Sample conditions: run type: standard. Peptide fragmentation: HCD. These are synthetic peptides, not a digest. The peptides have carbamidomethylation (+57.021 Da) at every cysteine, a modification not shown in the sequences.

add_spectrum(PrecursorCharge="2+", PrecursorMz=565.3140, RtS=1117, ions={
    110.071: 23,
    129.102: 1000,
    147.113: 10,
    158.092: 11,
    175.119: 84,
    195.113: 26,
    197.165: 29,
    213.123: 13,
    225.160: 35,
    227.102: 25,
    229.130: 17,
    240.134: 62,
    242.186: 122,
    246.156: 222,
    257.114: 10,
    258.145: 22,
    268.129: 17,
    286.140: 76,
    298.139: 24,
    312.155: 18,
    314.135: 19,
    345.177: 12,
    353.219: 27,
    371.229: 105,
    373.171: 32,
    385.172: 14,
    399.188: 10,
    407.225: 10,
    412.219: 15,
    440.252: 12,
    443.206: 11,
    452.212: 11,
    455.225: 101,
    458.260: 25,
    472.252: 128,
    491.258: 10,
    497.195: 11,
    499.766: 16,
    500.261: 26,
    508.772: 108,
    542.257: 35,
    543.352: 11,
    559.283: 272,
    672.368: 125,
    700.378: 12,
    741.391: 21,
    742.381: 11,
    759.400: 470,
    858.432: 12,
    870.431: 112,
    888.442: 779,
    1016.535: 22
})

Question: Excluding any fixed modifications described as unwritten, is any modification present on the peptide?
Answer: None to report.

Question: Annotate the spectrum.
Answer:
ion	m/z
y1 +R	175.12
y2 +A	246.16
y4 +PE	472.25
y5 +S	559.28
y6 +I	672.37
y7 +S	759.40
y8 +E	888.44
y9 +K	1016.54
y9++	508.77
b2 +LK	242.19
b3 +E	371.23
b4 +S	458.26
y1-NH3	158.09
y2-NH3	229.13
y4-NH3	455.23
y5-NH3	542.26
y7-H2O	741.39
y8-H2O	870.43
y9-H2O++	499.77
y9-NH3++	500.26
b2-NH3	225.16
b3-H2O	353.22
b4-H2O	440.25
PE internal	227.10
KE-H2O internal	240.13
KE internal	258.15
PEA internal	298.14
SPE internal	314.14
KES internal	345.18
SPEA internal	385.17

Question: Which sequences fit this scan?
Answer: LKESISPEAR [99%]

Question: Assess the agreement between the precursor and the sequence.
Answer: Error -0.4 ppm vs. calculated m/z 565.3142.

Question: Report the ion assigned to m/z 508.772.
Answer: m/z 508.772 is labelled y9++, which refers to the last 9 residues (KESISPEAR), charge 2+.

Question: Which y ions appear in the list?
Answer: y1, y2, y4, y5, y6, y7, y8 and y9.

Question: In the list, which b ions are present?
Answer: b2, b3 and b4.